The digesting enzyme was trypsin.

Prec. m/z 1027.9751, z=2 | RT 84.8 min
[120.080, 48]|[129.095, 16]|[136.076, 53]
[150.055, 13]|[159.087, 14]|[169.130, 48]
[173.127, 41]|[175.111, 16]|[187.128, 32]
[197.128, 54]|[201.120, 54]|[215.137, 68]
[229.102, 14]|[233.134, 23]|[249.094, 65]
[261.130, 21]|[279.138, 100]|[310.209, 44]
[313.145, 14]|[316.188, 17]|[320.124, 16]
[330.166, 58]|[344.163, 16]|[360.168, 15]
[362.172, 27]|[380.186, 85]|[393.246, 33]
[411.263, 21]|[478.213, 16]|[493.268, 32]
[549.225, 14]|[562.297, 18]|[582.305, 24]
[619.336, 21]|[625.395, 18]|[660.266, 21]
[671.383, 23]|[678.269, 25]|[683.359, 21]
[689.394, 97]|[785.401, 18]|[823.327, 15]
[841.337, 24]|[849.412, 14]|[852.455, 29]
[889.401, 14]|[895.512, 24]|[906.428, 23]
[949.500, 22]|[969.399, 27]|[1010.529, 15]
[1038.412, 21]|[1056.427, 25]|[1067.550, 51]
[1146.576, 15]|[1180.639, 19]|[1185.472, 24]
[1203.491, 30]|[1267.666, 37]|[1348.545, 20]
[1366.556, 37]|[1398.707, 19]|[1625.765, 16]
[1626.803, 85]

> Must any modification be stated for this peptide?
Yes, the following: oxidation on M17.

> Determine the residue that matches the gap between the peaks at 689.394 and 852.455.
Peak-to-peak difference 163.061; matches tyrosine (Y), residue mass 163.063.

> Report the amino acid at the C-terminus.
L/I = leucine or isoleucine.

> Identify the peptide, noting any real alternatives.
- FGDSAAEYQSFYPVLTM(+15.99)L [0.99]

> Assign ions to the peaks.
120.080 [immonium F]; 136.076 [immonium Y]; 197.128 [internal PV]; 215.137 [y2-CH4SO]; 279.138 [y2]; 316.188 [y3-CH4SO]; 320.124 [b3]; 362.172 [y3-H2O]; 380.186 [y3]; 411.263 [internal PVLT]; 493.268 [y4]; 549.225 [b6]; 625.395 [y6-CH4SO]; 660.266 [b7-H2O]; 671.383 [y6-H2O]; 678.269 [b7]; 689.394 [y6]; 823.327 [b8-H2O]; 841.337 [b8]; 852.455 [y7]; 969.399 [b9]; 1038.412 [b10-H2O]; 1056.427 [b10]; 1185.472 [b11-H2O]; 1203.491 [b11]; 1348.545 [b12-H2O]; 1366.556 [b12]